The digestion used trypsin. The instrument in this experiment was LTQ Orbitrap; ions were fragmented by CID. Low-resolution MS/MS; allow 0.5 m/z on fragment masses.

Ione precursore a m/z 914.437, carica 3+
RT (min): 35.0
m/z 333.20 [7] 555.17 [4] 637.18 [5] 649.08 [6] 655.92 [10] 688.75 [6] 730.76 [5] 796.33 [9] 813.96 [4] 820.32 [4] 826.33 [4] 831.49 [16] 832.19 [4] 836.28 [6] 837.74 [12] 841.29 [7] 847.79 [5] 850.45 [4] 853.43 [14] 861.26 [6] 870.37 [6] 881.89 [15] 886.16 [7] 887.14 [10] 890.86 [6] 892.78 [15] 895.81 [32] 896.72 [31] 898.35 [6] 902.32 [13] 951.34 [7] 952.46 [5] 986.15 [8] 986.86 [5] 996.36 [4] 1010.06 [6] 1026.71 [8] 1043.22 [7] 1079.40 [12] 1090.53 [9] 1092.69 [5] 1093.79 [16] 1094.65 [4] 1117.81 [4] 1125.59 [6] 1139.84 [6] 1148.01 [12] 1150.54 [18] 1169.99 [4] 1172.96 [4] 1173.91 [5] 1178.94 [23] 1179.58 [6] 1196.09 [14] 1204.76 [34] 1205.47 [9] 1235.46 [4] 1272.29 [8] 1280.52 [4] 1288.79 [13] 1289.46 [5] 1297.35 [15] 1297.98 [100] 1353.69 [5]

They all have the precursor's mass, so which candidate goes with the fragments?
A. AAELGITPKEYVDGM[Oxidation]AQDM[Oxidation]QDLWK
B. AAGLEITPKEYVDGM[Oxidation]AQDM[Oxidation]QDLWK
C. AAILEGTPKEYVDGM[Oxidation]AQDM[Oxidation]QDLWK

A

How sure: 0.99
Fragment annotation: b23^2+ 1297.98, b22^2+ 1204.76, b17^2+ 895.81, y20^2+ 1178.94, y9 1150.54, y18^2+ 1093.79, y10 1297.35, a9 853.43, b22-H2O^2+ 1196.09, y8 1079.40, b17-H2O^2+ 887.14, b15^2+ 796.33, b19^2+ 1026.71, y16-H2O^2+ 986.15, y2 333.20, y7 951.34, y6 836.28, y21^2+ 1235.46, b6 555.17, y10-NH3 1280.52